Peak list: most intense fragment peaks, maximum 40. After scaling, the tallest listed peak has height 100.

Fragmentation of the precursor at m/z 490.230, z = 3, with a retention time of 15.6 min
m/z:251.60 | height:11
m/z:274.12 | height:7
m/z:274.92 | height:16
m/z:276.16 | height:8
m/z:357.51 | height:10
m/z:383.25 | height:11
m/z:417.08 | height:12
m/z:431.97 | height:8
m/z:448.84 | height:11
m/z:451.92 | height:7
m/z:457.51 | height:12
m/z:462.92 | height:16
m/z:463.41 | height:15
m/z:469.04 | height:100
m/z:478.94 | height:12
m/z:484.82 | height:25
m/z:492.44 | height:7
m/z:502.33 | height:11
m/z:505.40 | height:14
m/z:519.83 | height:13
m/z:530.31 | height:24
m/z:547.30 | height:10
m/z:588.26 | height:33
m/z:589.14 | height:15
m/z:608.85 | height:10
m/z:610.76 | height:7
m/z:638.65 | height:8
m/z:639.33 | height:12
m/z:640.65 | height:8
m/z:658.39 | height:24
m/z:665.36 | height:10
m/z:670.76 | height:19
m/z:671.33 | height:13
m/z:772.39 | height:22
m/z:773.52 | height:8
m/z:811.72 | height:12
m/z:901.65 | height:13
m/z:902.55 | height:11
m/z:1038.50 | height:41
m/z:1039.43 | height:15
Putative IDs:
#1 MRELQNEHHM[+15.9949]K - 0.98
Modified residues: oxidation on M10
Molecular formula: C59H97N21O19S2
Calculated monoisotopic mass: 1467.6711 Da
Share of listed intensity explained: 32%
Bonds covered: 6 of 10
Neutral mass: 1467.668 Da
Residues whose order the peaks leave open: M1-E3, E7-H8, M10-K11
Ion assignments:
1038.50  b(8)
588.26  b(9)(2+)
530.31  b(4)
658.39  b(5)
772.39  b(6)
1039.43  b(8)+i
519.83  b(8)(2+)
417.08  b(3)
502.33  a(4)
773.52  b(6)+i

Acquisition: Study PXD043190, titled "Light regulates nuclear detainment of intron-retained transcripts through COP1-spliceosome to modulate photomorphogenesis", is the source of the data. Sample species: Arabidopsis thaliana. The sample: genotype: DCS5 overexpression (YFP tag); treatment: immunoprecipitation bait DCS5 (YFP tag). Peptides were produced with trypsin as the protease. Acquired on Orbitrap Fusion with HCD. Fragment masses are of low resolution, good to about 0.5 m/z.